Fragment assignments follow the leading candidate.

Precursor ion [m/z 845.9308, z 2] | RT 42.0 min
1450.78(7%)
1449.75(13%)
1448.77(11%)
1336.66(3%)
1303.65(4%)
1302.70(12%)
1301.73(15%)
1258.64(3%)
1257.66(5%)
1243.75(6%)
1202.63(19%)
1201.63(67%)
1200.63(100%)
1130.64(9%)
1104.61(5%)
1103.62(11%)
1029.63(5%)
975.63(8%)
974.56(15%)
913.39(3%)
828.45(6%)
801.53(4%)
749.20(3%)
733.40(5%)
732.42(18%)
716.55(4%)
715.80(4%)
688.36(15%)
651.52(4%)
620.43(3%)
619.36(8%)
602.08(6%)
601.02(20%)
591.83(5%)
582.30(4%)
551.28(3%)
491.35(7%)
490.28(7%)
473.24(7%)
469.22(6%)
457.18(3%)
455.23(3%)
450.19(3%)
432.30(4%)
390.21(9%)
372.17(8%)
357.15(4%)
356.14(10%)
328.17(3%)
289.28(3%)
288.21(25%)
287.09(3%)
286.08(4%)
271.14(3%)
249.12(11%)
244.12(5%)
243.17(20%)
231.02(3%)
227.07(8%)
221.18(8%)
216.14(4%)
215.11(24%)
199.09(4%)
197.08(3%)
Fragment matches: 215.11: a_2; 243.17: b_2; 271.14: y_2-NH3; 288.21: y_2; 372.17: b_3-H2O; 390.21: b_3; 490.28: y_4; 601.02: y_10(2+); 619.36: y_5; 620.43: y_5+i; 651.52: y_11(2+); 732.42: y_6; 733.40: y_6+i; 974.56: y_8; 975.63: y_8+i; 1103.62: y_9; 1104.61: y_9+i; 1200.63: y_10; 1301.73: y_11; 1302.70: y_11+i; 1448.77: y_12
Putative peptide: EIFTPEEILESDLR - high, 99%
Modifications: none
Molecular formula: C75H119N17O27
Calculated mass: 1689.8461 Da
Matched intensity: 52%
Cleavages seen: 9 of 13
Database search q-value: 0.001
Neutral mass: 1689.847 Da
Residues the ladder does not order: E1-I2, E7-I8, S11-D12, L13-R14

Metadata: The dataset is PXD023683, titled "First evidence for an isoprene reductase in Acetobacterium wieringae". The sample: organism: enrichment culture (Acetobacterium wieringae and Comamonas sp.); material: cells; medium: H2/bicarbonate minimal medium; treatment: no isoprene; time: 10 days. The peptides come from proteins digested with trypsin. These are HCD spectra acquired on Orbitrap Fusion Lumos. Fragment masses are of low resolution, good to about 0.5 m/z.